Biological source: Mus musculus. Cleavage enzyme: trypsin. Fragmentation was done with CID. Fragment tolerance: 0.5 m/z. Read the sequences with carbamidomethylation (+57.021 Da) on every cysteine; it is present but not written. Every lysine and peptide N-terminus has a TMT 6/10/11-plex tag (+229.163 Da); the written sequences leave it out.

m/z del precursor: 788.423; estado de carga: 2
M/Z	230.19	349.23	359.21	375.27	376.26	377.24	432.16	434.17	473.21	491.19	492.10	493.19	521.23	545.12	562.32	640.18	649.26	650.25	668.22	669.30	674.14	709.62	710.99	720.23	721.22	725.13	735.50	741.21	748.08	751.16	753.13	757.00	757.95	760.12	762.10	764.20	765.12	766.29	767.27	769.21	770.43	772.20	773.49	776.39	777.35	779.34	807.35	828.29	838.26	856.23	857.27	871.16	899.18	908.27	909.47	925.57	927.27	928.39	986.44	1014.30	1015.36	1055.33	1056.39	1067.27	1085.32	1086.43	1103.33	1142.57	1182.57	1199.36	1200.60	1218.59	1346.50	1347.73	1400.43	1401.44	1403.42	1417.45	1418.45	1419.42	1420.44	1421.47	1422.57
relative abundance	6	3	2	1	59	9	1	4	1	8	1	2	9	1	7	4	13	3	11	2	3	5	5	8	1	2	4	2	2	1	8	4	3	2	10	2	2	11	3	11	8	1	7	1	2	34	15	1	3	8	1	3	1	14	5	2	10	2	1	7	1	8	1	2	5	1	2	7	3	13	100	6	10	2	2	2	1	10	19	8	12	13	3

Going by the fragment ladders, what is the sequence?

The precursor, m/z 788.423 with charge state 2+, has neutral mass 1574.831 Da.

For the y series, read from the C-terminus and start from water plus a proton (19.018):
y1 376.26: +357.24 = K(+229.16)
y2 491.19: +114.93 = D
y3 562.32: +71.13 = A
y4 649.26: +86.94 = S
y5 720.23: +70.97 = A
y6 807.35: +87.12 = S
y7 908.27: +100.92 = T
y8 1055.33: +147.06 = F
y9 1142.57: +87.24 = S
y10 1199.36: +56.79 = G
The last y ion falls 376.48 short of MH+, which corresponds to F with the terminal +229.16

Here is the b series, read from the N-terminus and starting from a proton (1.007):
b2 434.17: +433.16 = possibly F + G, or G + M(+15.99), after taking off the terminal +229.16 (order not shown)
b3 521.23: +87.06 = S
b4 668.22: +146.99 = F
b5 769.21: +100.99 = T
b6 856.23: +87.02 = S
b7 927.27: +71.04 = A
b8 1014.30: +87.03 = S
b9 1085.32: +71.02 = A
b10 1200.60: +115.28 = D
Last b ion to MH+ minus water: 357.23 = K(+229.16)

The peptide comes out as FGSFTSASADK, calculated mass 1574.835 Da.

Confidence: confident, 99%
Labelled peaks:
376.26	y1
491.19	y2
562.32	y3
649.26	y4
720.23	y5
807.35	y6
908.27	y7
1055.33	y8
1142.57	y9
1199.36	y10
434.17	b2
521.23	b3
668.22	b4
769.21	b5
856.23	b6
927.27	b7
1014.30	b8
1085.32	b9
1200.60	b10
838.26	b6-H2O
1067.27	b9-H2O
349.23	a1
493.19	a3
640.18	a4
741.21	a5
779.34	precursor-H2O++
492.10	y2 iso1
669.30	b4 iso1
721.22	y5 iso1
857.27	b6 iso1
928.39	b7 iso1
1015.36	b8 iso1
1056.39	y8 iso1
1086.43	b9 iso1